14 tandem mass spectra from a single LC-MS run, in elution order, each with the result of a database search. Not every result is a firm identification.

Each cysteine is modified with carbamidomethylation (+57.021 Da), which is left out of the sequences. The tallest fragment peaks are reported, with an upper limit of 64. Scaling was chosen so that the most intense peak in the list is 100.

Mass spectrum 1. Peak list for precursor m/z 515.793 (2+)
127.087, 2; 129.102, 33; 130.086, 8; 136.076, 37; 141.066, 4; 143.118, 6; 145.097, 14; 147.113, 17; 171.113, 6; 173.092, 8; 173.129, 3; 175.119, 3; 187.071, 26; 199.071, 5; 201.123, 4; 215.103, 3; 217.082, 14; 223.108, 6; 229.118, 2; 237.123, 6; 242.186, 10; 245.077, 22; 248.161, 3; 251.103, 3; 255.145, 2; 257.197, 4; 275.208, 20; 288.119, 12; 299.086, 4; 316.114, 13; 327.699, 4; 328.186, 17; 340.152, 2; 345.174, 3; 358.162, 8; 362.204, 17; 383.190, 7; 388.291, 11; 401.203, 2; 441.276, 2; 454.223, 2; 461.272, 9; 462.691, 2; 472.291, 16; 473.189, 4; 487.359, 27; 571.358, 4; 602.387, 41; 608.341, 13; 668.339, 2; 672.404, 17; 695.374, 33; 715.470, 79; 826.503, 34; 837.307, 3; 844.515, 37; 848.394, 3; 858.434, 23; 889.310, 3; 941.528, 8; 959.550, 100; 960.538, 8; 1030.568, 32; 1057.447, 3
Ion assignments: 129.102 -> y1-H2O | 130.086 -> y1-NH3 | 147.113 -> y1 | 187.071 -> b2 | 201.123 -> int. LD-CO | 215.103 -> int. DV | 217.082 -> int. N(deam)E-CO | 229.118 -> int. LD | 242.186 -> int. LK | 245.077 -> int. N(deam)E | 257.197 -> y2-H2O | 275.208 -> y2 | 288.119 -> a3 | 299.086 -> b3-NH3 | 316.114 -> b3 | 328.186 -> int. LDV | 340.152 -> int. N(deam)EL-H2O | 358.162 -> int. N(deam)EL | 388.291 -> y3 | 473.189 -> int. N(deam)ELD | 487.359 -> y4 | 602.387 -> y5 | 715.470 -> y6 | 826.503 -> y7-H2O | 844.515 -> y7 | 941.528 -> y8-H2O | 959.550 -> y8
Plausible peptides:
1. AN(deam)ELDVLKK (prob. 0.95)

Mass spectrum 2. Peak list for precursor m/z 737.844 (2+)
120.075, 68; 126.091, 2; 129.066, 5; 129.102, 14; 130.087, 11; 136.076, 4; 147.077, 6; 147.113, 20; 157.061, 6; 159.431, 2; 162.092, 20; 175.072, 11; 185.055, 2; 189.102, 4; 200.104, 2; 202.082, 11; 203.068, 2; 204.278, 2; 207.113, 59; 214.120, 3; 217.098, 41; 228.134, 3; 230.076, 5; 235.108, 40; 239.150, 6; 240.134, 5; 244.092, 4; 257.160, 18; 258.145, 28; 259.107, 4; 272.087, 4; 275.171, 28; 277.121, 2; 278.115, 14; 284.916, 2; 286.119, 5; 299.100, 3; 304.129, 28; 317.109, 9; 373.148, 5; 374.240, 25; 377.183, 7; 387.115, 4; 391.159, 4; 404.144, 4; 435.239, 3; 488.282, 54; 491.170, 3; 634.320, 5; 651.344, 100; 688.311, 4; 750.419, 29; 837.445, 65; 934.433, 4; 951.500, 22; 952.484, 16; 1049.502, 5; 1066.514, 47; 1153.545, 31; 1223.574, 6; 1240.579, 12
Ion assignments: 129.102 -> y1-H2O | 130.087 -> y1-NH3 | 136.076 -> imm(Y) | 147.077 -> int. SS-CO | 147.113 -> y1 | 157.061 -> int. SS-H2O | 175.072 -> int. SS | 185.055 -> int. N(deam)S-H2O | 202.082 -> int. SN | 203.068 -> int. N(deam)S | 207.113 -> a2 | 214.120 -> int. NV | 217.098 -> b2-H2O | 228.134 -> int. VQ | 230.076 -> int. NN(deam) | 235.108 -> b2 | 257.160 -> y2-H2O | 258.145 -> y2-NH3 | 275.171 -> y2 | 278.115 -> int. YN | 299.100 -> int. SNN(deam)-H2O | 304.129 -> b3-H2O | 317.109 -> int. SNN(deam) | 374.240 -> y3 | 377.183 -> int. VYN | 391.159 -> b4-H2O | 404.144 -> int. SSNN(deam) | 488.282 -> y4 | 634.320 -> y5-NH3 | 651.344 -> y5 | 750.419 -> y6 | 837.445 -> y7 | 1066.514 -> y9 | 1153.545 -> y10 | 1240.579 -> y11
Plausible peptides:
1. FSSSNN(deam)SVYNVQK (prob. 0.65)
2. FSSSN(deam)NSVYNVQK (prob. 0.35)

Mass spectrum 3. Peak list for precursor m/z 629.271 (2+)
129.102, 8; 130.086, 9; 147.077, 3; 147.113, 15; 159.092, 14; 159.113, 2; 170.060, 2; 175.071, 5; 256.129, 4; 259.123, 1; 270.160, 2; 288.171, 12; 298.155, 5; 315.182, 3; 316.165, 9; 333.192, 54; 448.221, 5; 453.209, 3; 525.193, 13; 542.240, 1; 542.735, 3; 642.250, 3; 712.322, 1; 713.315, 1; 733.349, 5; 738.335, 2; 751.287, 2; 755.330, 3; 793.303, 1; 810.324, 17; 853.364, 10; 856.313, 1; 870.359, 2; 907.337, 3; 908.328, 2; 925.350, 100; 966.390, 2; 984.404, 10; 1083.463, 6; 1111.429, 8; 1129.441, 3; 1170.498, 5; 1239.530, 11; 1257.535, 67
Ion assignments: 129.102 -> y1-H2O | 130.086 -> y1-NH3 | 147.077 -> a2 | 147.113 -> y1 | 159.092 -> imm(W) | 175.071 -> b2 | 256.129 -> b3-H2O | 315.182 -> y2-H2O | 316.165 -> y2-NH3 | 333.192 -> y2 | 448.221 -> y3 | 542.240 -> y9++ | 642.250 -> y5 | 755.330 -> y6 | 793.303 -> b8-NH3 | 810.324 -> b8 | 870.359 -> y7 | 907.337 -> b9-H2O | 908.328 -> b9-NH3 | 925.350 -> b9 | 966.390 -> y8-H2O | 984.404 -> y8 | 1083.463 -> y9 | 1111.429 -> b10 | 1170.498 -> y10 | 1257.535 -> precursor
Plausible peptides:
1. SSVNDIGDDWK and a sodium ion in place of a proton (+21.982 Da), position not fixed by the fragments (prob. 0.90)

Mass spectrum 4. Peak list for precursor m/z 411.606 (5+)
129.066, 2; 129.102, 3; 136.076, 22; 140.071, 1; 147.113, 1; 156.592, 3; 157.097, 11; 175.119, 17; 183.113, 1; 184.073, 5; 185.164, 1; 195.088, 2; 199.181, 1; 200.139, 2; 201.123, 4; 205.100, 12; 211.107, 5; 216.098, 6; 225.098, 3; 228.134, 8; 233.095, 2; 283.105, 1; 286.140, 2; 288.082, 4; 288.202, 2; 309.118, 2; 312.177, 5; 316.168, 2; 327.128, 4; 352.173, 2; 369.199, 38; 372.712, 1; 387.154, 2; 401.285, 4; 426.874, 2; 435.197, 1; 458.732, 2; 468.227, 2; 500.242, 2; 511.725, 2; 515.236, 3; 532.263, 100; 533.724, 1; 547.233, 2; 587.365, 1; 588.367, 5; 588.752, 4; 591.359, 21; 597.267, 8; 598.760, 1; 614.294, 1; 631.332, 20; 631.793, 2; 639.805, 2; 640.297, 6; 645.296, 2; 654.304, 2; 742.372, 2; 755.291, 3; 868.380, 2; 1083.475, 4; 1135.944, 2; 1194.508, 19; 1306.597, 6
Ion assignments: 136.076 -> imm(Y) | 156.592 -> y2++ | 175.119 -> y1 | 183.113 -> int. LS-H2O | 195.088 -> int. GH | 200.139 -> a2 | 201.123 -> int. LS | 211.107 -> b2-NH3 | 216.098 -> int. TN | 225.098 -> int. SH | 228.134 -> b2 | 286.140 -> int. GDI | 288.082 -> int. N(deam)GD | 312.177 -> y2 | 316.168 -> y5++ | 352.173 -> y3-NH3 | 369.199 -> y3 | 372.712 -> y6++ | 458.732 -> y8++ | 500.242 -> y13+++ | 515.236 -> y4-NH3 | 532.263 -> y4 | 631.332 -> y5
Plausible peptides:
1. VQTNLSHDKN(deam)GDIVYGHR (prob. 0.75)
2. VQTN(deam)LSHDKNGDIVYGHR (prob. 0.15)

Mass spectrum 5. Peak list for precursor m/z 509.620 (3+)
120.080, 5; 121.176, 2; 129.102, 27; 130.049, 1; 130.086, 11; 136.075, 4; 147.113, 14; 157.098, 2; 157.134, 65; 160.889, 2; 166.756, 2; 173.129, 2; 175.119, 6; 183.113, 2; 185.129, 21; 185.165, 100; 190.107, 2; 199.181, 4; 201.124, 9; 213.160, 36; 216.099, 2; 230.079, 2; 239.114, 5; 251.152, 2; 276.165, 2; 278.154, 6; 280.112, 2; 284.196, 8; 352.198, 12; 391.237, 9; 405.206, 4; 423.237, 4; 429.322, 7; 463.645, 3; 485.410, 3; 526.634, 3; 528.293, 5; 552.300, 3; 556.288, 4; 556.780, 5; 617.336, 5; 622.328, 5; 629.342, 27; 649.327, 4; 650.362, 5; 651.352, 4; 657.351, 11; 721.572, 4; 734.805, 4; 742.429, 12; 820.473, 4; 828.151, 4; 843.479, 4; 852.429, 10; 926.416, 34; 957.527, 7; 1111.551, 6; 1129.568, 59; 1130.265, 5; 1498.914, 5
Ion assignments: 129.102 -> y1-H2O | 130.086 -> y1-NH3 | 147.113 -> y1 | 157.134 -> int. IA-CO | 185.129 -> int. IA | 185.165 -> a2 | 213.160 -> b2 | 216.099 -> int. NT | 230.079 -> int. DN | 239.114 -> int. TH | 251.152 -> int. HL | 278.154 -> y2 | 284.196 -> b3 | 352.198 -> int. ITH | 391.237 -> y3 | 528.293 -> y4 | 556.288 -> y10-H2O++ | 556.780 -> y10-NH3++ | 629.342 -> y5 | 657.351 -> y12++ | 742.429 -> y6 | 843.479 -> y7 | 957.527 -> y8 | 1111.551 -> y10-H2O | 1129.568 -> y10
Plausible peptides:
1. VIAIGDNTITHLMK picked at isotope +1 (prob. 0.99)

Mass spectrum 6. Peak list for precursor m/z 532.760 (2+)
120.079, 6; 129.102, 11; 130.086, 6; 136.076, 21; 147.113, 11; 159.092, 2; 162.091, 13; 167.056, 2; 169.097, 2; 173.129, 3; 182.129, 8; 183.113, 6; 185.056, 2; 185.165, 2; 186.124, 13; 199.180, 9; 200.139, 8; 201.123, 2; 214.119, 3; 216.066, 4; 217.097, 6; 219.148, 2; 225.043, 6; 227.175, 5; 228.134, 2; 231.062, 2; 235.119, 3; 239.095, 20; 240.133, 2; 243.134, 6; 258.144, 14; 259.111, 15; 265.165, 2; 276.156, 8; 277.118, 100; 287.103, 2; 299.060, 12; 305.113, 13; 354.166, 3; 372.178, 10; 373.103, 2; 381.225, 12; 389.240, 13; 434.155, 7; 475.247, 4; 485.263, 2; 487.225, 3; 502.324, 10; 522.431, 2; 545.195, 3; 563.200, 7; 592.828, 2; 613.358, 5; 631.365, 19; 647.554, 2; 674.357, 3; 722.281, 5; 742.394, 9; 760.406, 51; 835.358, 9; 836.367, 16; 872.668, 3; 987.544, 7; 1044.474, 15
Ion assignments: 129.102 -> y1-H2O | 130.086 -> y1-NH3 | 136.076 -> imm(Y) | 147.113 -> y1 | 199.180 -> int. LL-CO | 227.175 -> int. LL | 243.134 -> int. EL | 258.144 -> y2-H2O | 276.156 -> y2 | 277.118 -> a2 | 287.103 -> b2-H2O | 305.113 -> b2 | 354.166 -> int. EEL-H2O | 372.178 -> int. EEL | 389.240 -> y3 | 434.155 -> b3 | 485.263 -> int. EELL | 502.324 -> y4 | 563.200 -> b4 | 613.358 -> y5-H2O | 631.365 -> y5 | 742.394 -> y6-H2O | 760.406 -> y6
Plausible peptides:
1. (+26)-DYEELLEK (prob. 0.70)

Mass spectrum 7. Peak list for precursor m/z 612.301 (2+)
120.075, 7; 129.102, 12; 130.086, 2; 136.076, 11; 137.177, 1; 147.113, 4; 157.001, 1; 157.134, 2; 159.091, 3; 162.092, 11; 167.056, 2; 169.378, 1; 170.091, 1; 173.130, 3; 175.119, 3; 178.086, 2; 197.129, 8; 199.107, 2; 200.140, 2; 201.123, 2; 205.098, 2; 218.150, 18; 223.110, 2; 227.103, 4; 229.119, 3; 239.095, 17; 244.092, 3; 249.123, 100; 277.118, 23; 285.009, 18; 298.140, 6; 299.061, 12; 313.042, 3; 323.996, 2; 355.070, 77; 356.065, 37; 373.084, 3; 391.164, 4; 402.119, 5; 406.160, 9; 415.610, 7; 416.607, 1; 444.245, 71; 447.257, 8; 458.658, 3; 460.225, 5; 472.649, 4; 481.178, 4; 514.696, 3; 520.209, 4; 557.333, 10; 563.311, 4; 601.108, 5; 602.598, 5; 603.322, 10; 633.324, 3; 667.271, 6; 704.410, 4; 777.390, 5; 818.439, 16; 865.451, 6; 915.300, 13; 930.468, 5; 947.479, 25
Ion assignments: 129.102 -> y1-H2O | 130.086 -> y1-NH3 | 136.076 -> imm(Y) | 147.113 -> y1 | 199.107 -> int. PE-CO | 200.140 -> y2-H2O | 201.123 -> y2-NH3 | 218.150 -> y2 | 227.103 -> int. PE | 244.092 -> int. EN | 249.123 -> a2 | 277.118 -> b2 | 298.140 -> int. PEA | 391.164 -> int. ENF | 406.160 -> b3 | 444.245 -> y4 | 520.209 -> b4 | 557.333 -> y5 | 667.271 -> b5 | 818.439 -> y7 | 947.479 -> y8
Plausible peptides:
1. (+26)-SYENFLPEAK (prob. 0.85)

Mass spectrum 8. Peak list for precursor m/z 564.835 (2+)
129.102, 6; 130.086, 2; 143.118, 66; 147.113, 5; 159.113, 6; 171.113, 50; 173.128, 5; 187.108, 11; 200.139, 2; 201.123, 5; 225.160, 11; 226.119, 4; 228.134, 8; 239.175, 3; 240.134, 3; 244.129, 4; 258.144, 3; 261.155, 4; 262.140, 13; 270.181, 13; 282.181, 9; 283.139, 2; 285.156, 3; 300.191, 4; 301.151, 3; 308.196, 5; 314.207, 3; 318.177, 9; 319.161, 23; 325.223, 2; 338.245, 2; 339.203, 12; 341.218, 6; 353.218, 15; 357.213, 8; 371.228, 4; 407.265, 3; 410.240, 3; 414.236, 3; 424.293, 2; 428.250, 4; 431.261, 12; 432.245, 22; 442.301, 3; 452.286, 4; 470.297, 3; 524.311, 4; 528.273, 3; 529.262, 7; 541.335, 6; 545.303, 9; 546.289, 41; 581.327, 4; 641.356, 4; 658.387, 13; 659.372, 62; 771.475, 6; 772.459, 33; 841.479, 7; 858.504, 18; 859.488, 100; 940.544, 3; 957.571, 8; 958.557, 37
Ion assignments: 129.102 -> y1-H2O | 130.086 -> y1-NH3 | 143.118 -> a2 | 147.113 -> y1 | 159.113 -> int. VS-CO | 171.113 -> b2 | 173.128 -> int. SL-CO | 187.108 -> int. VS | 200.139 -> int. LN-CO | 201.123 -> int. SL | 228.134 -> int. LN | 244.129 -> y2-H2O | 262.140 -> y2 | 270.181 -> b3 | 282.181 -> int. IVS-H2O | 285.156 -> int. NLG | 300.191 -> int. IVS | 301.151 -> y3-H2O | 314.207 -> int. SLL | 319.161 -> y3 | 339.203 -> b4-H2O | 341.218 -> int. LLN | 357.213 -> b4 | 414.236 -> y4-H2O | 428.250 -> int. SLLN | 432.245 -> y4 | 442.301 -> a5 | 452.286 -> b5-H2O | 470.297 -> b5 | 529.262 -> y5-NH3 | 546.289 -> y5 | 659.372 -> y6 | 772.459 -> y7 | 841.479 -> y8-H2O | 859.488 -> y8 | 940.544 -> y9-H2O | 958.557 -> y9
Plausible peptides:
1. GIVSLLNLGN(deam)K (prob. 0.85)
2. GIVSLLN(deam)LGNK (prob. 0.10)

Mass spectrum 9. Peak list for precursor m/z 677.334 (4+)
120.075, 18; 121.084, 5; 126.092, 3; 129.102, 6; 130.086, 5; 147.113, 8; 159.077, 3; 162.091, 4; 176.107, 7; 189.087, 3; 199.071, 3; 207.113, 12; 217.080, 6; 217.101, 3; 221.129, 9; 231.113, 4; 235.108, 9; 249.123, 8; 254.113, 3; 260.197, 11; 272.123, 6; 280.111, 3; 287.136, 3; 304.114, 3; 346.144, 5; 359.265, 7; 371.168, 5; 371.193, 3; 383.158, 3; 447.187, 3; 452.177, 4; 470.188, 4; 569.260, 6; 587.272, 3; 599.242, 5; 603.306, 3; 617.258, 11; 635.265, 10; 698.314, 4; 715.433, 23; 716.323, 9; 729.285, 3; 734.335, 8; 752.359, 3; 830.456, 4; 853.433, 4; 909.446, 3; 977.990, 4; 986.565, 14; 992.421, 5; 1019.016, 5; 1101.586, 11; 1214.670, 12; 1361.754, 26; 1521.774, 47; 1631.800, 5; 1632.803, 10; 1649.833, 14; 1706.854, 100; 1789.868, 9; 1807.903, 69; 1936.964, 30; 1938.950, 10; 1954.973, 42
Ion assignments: 129.102 -> y1-H2O | 130.086 -> y1-NH3 | 147.113 -> y1 | 159.077 -> int. TG | 189.087 -> int. ST | 199.071 -> int. SE-H2O | 207.113 -> a2 | 217.080 -> int. SE | 217.101 -> b2-H2O | 221.129 -> int. FT-CO | 231.113 -> int. FT-H2O | 235.108 -> b2 | 249.123 -> int. FT | 260.197 -> y2 | 287.136 -> int. TGQ | 304.114 -> int. SES | 346.144 -> b3-H2O | 359.265 -> y3 | 603.306 -> y15+++ | 635.265 -> b6-H2O | 734.335 -> b7-H2O | 752.359 -> b7 | 977.990 -> y16++ | 986.565 -> y8 | 1019.016 -> y17-NH3++ | 1101.586 -> y9 | 1214.670 -> y10 | 1361.754 -> y11 | 1521.774 -> y12 | 1631.800 -> y13-H2O | 1632.803 -> y13-NH3 | 1649.833 -> y13 | 1706.854 -> y14 | 1789.868 -> y15-H2O | 1807.903 -> y15 | 1936.964 -> y16-H2O | 1954.973 -> y16
Plausible peptides:
1. FSESTTVFTGQCFIDRNGK(carb)EVLK (prob. 0.80)

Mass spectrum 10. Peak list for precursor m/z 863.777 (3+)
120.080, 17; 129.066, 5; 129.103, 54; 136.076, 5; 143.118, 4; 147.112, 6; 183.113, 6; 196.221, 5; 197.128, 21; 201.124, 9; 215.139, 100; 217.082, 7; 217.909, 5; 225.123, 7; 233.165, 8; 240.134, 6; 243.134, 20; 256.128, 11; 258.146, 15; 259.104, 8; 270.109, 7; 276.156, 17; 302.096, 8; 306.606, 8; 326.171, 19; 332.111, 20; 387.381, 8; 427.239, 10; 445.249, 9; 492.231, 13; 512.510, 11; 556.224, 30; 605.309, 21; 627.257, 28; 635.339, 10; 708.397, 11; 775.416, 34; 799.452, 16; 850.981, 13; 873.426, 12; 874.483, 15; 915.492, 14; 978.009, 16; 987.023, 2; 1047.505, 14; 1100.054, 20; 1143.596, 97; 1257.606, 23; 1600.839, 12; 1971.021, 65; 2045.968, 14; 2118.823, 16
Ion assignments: 129.103 -> y1-H2O | 147.112 -> y1 | 183.113 -> int. VT-H2O | 201.124 -> int. VT | 215.139 -> a2 | 217.082 -> int. TD | 225.123 -> b2-H2O | 243.134 -> b2 | 258.146 -> y2-H2O | 270.109 -> int. PGD | 276.156 -> y2 | 302.096 -> int. DDA | 326.171 -> b3-H2O | 332.111 -> int. TDD | 445.249 -> int. LMVT | 492.231 -> y4 | 556.224 -> b5-H2O | 605.309 -> y5 | 627.257 -> b6-H2O | 775.416 -> y7 | 874.483 -> y8 | 915.492 -> y17++ | 1143.596 -> y11
Plausible peptides:
1. ELTDDALMVTLKNPGDVGLLTDEK picked at isotope +2 (prob. 0.85)

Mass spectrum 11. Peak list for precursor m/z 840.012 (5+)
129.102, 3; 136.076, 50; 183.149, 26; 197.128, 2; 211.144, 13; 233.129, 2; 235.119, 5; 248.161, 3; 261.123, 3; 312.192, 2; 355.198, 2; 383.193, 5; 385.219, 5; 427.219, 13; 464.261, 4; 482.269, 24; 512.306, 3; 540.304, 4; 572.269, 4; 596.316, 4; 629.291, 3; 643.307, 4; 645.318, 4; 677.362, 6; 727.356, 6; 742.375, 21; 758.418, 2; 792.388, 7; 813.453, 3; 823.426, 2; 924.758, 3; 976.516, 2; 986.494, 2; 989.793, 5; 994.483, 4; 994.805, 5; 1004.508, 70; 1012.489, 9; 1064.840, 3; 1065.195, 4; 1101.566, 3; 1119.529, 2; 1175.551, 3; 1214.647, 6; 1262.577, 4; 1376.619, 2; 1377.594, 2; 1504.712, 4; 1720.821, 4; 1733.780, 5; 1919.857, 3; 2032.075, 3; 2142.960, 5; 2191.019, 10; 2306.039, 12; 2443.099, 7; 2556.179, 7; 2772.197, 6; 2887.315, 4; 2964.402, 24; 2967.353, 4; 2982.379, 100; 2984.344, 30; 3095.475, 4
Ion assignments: 129.102 -> y1-H2O | 136.076 -> imm(Y) | 183.149 -> int. PL-CO | 197.128 -> b2 | 211.144 -> int. PL | 233.129 -> y4-NH3++ | 235.119 -> int. PH | 248.161 -> y2 | 261.123 -> int. PY | 312.192 -> int. PLT | 383.193 -> int. PN(deam)GI | 385.219 -> y3 | 427.219 -> int. PLTD | 464.261 -> y4-H2O | 482.269 -> y4 | 540.304 -> int. PLTDI | 572.269 -> b5 | 596.316 -> y5 | 629.291 -> b6 | 643.307 -> int. PYPN(deam)GI | 677.362 -> int. PLTDIH | 727.356 -> y6 | 742.375 -> b7 | 823.426 -> b8-H2O | 976.516 -> a9 | 986.494 -> b9-H2O | 994.483 -> y27+++ | 1004.508 -> b9 | 1012.489 -> y9 | 1101.566 -> b10 | 1175.551 -> y10 | 1214.647 -> b11 | 1262.577 -> y11 | 1376.619 -> y12 | 1504.712 -> y13 | 1733.780 -> y15 | 1919.857 -> y17 | 2191.019 -> y20 | 2964.402 -> y27-NH3
Plausible peptides:
1. VPYPN(deam)GIVYPLPLTDIHNSLAADNDKNSYGDLMNPHTK picked at isotope +1 (prob. 0.90)

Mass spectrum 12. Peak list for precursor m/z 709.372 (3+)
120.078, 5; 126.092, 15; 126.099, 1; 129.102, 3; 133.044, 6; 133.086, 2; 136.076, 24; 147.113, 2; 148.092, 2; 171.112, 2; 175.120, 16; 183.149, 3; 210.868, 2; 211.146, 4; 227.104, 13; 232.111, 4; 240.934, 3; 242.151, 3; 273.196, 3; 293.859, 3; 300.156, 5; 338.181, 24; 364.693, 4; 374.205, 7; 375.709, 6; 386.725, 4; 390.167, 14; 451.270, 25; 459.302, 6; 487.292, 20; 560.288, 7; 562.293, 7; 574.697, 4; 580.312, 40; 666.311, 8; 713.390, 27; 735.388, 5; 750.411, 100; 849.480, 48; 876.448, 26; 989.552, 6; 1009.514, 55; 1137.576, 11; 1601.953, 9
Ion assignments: 126.092 -> imm(K(ac)-NH3) | 133.044 -> imm(C(cam)) | 136.076 -> imm(Y) | 175.120 -> y1 | 183.149 -> int. PI-CO | 211.146 -> int. PI | 227.104 -> int. PE | 242.151 -> int. LQ | 300.156 -> int. K(ac)E | 338.181 -> y2 | 374.205 -> b3 | 375.709 -> y5++ | 390.167 -> int. PEY | 451.270 -> y3 | 487.292 -> b4 | 560.288 -> y8-H2O++ | 562.293 -> y4-H2O | 580.312 -> y4 | 713.390 -> b6 | 750.411 -> y5 | 849.480 -> y6 | 876.448 -> b7 | 989.552 -> b8 | 1009.514 -> y7 | 1137.576 -> y8
Plausible peptides:
1. YPILPEYLQCVK(ac)ELYR (prob. 0.90)

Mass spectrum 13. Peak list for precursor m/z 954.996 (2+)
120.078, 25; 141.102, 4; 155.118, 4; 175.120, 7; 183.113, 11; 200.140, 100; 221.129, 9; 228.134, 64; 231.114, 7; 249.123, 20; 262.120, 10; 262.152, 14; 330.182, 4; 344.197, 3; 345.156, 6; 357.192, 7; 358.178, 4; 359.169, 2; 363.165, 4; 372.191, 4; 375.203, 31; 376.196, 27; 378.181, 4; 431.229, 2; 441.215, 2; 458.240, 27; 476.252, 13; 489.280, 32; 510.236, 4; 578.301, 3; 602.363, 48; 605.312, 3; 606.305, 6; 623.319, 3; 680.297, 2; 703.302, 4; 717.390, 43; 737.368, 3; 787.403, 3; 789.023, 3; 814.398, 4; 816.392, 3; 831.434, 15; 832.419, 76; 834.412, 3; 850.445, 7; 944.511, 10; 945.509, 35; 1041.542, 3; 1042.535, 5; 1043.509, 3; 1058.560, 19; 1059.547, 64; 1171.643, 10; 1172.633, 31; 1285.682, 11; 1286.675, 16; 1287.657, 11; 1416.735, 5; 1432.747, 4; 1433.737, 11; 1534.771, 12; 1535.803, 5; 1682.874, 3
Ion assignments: 120.078 -> imm(F) | 175.120 -> y1 | 200.140 -> a2 | 221.129 -> int. FT-CO | 228.134 -> b2 | 231.114 -> int. FT-H2O | 249.123 -> int. FT | 262.120 -> int. FN | 262.152 -> y2 | 345.156 -> int. TFN-H2O | 357.192 -> b3-H2O | 358.178 -> b3-NH3 | 359.169 -> y3-NH3 | 363.165 -> int. TFN | 375.203 -> b3 | 376.196 -> y3 | 458.240 -> b4-H2O | 476.252 -> b4 | 489.280 -> y4 | 510.236 -> int. FTFN | 578.301 -> y10-NH3++ | 602.363 -> y5 | 605.312 -> b5-H2O | 623.319 -> b5 | 717.390 -> y6 | 737.368 -> b6 | 814.398 -> y7-H2O | 832.419 -> y7 | 850.445 -> b7 | 945.509 -> y8 | 1041.542 -> y9-H2O | 1042.535 -> y9-NH3 | 1059.547 -> y9 | 1172.633 -> y10 | 1286.675 -> y11 | 1416.735 -> y12-NH3 | 1433.737 -> y12 | 1534.771 -> y13
Plausible peptides:
1. NIFTFNLNLN(deam)DILNSR (prob. 0.45)
2. NIFTFNLNLN(deam)DIINSR (prob. 0.45)

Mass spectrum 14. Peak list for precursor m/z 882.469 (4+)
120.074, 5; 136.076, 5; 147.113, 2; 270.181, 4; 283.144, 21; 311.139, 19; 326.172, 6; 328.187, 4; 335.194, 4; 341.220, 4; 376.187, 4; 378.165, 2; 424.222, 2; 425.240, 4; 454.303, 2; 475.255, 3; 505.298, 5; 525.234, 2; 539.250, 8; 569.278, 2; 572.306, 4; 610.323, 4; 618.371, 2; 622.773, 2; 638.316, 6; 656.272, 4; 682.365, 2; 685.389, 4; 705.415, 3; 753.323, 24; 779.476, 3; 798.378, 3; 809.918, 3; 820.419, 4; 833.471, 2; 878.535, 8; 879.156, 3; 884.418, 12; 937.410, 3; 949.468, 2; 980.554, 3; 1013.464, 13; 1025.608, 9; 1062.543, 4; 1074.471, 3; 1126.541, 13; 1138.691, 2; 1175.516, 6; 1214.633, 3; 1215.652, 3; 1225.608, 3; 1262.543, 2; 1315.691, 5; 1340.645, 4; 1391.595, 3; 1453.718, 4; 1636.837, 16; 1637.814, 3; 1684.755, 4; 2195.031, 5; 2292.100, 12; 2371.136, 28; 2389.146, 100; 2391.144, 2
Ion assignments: 147.113 -> y1 | 270.181 -> b3 | 326.172 -> int. PID | 328.187 -> int. IDV | 335.194 -> y3 | 341.220 -> int. GVIA | 425.240 -> int. PIDV | 454.303 -> b5 | 475.255 -> int. IDVF | 505.298 -> y5 | 572.306 -> int. PIDVF | 685.389 -> int. PIDVFI | 705.415 -> y7 | 779.476 -> b8 | 809.918 -> y15-H2O++ | 833.471 -> y8 | 878.535 -> b9 | 980.554 -> y9 | 1025.608 -> b10 | 1138.691 -> b11 | 1214.633 -> y11 | 1315.691 -> y12 | 1636.837 -> y15 | 2195.031 -> y21 | 2292.100 -> y22 | 2371.136 -> y23-H2O | 2389.146 -> y23
Plausible peptides:
1. LGVIAPIDVFIPPGPTGMDPSHTSFFQSLGISTK (prob. 0.90)

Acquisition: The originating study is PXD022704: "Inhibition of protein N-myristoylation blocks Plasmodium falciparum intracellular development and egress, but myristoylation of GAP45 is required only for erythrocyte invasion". Taxonomy: Plasmodium falciparum 3D7. Saponin-lysed parasites; YnMyr-labelled proteins clicked to AzTB biotin, neutravidin-enriched, reduced, alkylated, on-bead trypsin digested, StageTip desalted; nanoLC C18 50 cm, Q Exactive DDA HCD, label-free quantification. Conditions of this sample: strain: 3D7; material: schizont-stage parasites (saponin-lysed infected erythrocytes); treatment: vehicle (DMSO); time: 11 hours labelling, 34 to 45 hours post-invasion; medium: RPMI 1640 with Albumax II; extract: YnMyr-labelled proteins, neutravidin enriched. Protein cleavage by trypsin. The spectra were recorded on Q Exactive.